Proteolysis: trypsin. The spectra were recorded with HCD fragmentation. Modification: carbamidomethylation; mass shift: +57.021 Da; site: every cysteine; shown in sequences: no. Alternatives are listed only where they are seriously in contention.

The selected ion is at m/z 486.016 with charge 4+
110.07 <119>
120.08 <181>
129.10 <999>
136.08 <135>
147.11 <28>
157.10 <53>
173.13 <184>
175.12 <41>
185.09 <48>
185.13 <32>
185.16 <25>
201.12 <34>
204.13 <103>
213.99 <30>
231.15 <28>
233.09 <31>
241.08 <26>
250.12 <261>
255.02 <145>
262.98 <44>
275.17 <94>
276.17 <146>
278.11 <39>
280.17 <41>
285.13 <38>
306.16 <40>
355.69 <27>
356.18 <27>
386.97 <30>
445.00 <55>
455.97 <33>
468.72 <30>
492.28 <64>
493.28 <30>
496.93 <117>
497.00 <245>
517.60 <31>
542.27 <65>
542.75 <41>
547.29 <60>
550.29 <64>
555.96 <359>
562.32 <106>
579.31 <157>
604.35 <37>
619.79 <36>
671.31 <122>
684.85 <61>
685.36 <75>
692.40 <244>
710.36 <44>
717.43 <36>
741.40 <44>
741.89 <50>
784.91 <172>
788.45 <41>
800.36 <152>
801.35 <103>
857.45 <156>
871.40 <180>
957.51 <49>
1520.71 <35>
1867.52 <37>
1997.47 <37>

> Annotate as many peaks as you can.
y1 +K at 147.11, y2 +G at 204.13, y3 +A at 275.17, y6 +SSL at 562.32, y9 +GTH at 857.45, y11^2 +HV at 547.29, y13^2 +FQ at 684.85, y14^2 +L at 741.40, y15^2 +S at 784.91, y16^3 +P at 555.96, b2 +FK at 276.17, y1-18 at 129.10, internal PSLFQH at 710.36, imm H at 110.07, imm F at 120.08, y14^2 M+1 at 741.89

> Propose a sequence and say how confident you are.
FKPSLFQHVGTHSSLAGK, very strong

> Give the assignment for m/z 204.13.
The peak at m/z 204.13 is assigned to y2, which represents the last 2 residues (GK), charge 1+.

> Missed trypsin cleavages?
Missed cleavages: none.